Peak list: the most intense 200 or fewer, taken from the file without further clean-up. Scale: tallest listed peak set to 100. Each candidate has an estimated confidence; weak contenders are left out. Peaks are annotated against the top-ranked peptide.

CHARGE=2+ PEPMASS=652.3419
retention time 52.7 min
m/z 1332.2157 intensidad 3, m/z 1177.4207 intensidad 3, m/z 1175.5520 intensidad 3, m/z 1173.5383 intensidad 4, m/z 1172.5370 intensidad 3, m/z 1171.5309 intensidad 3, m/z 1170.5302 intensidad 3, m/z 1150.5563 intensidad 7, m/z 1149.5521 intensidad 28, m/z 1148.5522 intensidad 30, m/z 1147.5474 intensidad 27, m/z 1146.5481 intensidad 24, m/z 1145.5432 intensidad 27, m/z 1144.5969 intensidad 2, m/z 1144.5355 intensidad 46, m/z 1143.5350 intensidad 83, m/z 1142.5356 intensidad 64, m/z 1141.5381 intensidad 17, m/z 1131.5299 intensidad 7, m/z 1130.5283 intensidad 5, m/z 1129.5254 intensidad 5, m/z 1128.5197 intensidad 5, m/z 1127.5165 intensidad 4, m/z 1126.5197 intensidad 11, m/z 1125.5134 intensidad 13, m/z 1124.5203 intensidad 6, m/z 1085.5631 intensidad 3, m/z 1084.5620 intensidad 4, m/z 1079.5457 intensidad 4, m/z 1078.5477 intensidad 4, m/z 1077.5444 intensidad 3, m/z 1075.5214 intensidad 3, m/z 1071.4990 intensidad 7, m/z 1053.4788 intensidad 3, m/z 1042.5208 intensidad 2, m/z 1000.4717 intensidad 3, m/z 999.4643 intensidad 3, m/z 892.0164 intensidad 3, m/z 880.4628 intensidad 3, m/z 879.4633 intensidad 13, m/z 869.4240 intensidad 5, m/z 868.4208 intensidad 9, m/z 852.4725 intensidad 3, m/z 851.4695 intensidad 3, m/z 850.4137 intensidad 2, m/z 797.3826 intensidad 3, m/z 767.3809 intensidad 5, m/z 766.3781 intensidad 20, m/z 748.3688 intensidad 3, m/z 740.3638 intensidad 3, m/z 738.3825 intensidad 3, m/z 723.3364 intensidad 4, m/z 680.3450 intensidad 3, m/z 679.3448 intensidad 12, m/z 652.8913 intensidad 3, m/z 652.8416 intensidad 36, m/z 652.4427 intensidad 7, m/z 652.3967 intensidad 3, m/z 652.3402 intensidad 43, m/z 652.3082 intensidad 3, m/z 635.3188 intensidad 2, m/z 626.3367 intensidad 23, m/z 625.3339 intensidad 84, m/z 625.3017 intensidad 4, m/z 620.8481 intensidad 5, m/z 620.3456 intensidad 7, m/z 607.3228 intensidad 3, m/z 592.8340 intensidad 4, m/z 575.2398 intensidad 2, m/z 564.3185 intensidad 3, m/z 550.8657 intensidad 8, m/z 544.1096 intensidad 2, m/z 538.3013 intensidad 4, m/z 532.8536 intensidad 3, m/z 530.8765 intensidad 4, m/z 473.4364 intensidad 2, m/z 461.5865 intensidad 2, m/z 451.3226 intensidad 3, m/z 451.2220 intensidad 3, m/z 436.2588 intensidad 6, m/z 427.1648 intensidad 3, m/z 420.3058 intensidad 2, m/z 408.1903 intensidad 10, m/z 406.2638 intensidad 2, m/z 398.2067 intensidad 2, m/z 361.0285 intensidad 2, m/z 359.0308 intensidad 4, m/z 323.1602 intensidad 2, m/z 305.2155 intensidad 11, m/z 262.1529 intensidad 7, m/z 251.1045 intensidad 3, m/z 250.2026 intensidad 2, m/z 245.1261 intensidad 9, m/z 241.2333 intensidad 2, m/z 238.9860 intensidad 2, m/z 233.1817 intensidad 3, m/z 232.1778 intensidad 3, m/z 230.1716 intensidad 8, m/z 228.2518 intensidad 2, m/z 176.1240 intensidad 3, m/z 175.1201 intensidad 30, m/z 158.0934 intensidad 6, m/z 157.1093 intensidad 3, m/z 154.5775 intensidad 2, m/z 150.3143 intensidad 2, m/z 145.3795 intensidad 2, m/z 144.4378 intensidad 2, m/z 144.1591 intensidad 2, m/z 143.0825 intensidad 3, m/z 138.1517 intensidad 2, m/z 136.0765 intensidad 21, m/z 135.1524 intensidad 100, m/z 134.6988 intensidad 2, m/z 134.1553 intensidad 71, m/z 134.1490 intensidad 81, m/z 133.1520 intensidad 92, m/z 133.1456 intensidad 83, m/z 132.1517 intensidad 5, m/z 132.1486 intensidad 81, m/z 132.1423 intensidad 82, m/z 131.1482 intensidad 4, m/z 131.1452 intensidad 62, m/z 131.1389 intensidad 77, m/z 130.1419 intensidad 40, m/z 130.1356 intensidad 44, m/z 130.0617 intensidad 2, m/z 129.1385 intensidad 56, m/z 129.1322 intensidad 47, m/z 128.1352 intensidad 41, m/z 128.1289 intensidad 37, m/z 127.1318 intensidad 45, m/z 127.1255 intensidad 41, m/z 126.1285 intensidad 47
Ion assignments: 135.1524 tag reporter | 133.1520 tag reporter | 625.3339 y5 | 133.1456 tag reporter | 132.1423 tag reporter | 132.1486 tag reporter | 134.1490 tag reporter | 131.1389 tag reporter | 134.1553 tag reporter | 131.1452 tag reporter | 129.1385 tag reporter | 126.1285 tag reporter | 129.1322 tag reporter | 127.1318 tag reporter | 130.1356 tag reporter | 652.3402 precursor^2+ | 128.1352 tag reporter | 127.1255 tag reporter | 130.1419 tag reporter | 128.1289 tag reporter | 652.8416 precursor^2+ 13C | 175.1201 y1 | 626.3367 y5 13C | 136.0765 imm(Y) | 766.3781 b5 | 879.4633 b6 | 679.3448 b4 | 305.2155 tag ion | 408.1903 y3-17 | 868.4208 y8 | 245.1261 y2-17 | 262.1529 y2 | 158.0934 y1-17 | 436.2588 b1 | 869.4240 y8 13C | 767.3809 b5 13C | 132.1517 tag reporter | 538.3013 y4 | 131.1482 tag reporter | 723.3364 y6-17 | 607.3228 y5-18 | 880.4628 b6 13C | 797.3826 y7 | 564.3185 b3 | 748.3688 b5-18 | 451.2220 internal-SLYS | 740.3638 y6 | 738.3825 a5 | 851.4695 a6 | 176.1240 y1 13C | 680.3450 b4 13C | 852.4725 a6 13C | 157.1093 y1-18 | 850.4137 y8-18 | 1042.5208 b7
Best hit: (+304.21)-MAGDSLYSR
Certainty: 99%
Alternative assignments: n/a
Molecular formula: C49[13C]7H91N13[15N]2O18S
Precursor mass error: +9.9 ppm
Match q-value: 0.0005
Source protein: Actin-binding LIM protein 2 (Ablim2, Q8BL65)
Position in protein: 499-507
Measured neutral mass: 1302.669 Da
Order taken from the database: none

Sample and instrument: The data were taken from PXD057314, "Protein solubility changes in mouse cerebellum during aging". The sample comes from Mus musculus. Digestion protease: trypsin. The peptide ions were fragmented by HCD; the mass spectrometer was Orbitrap Exploris 480.